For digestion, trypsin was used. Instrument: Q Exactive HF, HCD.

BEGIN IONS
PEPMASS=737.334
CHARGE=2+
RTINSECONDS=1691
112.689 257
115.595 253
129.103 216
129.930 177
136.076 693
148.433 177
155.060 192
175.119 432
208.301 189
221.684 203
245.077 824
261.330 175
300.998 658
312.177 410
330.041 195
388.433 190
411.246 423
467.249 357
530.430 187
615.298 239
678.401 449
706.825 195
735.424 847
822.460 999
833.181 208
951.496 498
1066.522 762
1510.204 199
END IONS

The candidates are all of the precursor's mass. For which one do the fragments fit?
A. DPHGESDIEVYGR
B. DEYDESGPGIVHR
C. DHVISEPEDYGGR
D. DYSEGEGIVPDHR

Answer: B

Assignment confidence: 99%
Peak annotations: 136.076 imm(Y) | 175.119 y1+ | 245.077 b2+ | 312.177 y2+ | 411.246 y3+ | 467.249 y9-H2O++ | 615.298 y11++ | 678.401 y6+ | 735.424 y7+ | 822.460 y8+ | 951.496 y9+ | 1066.522 y10+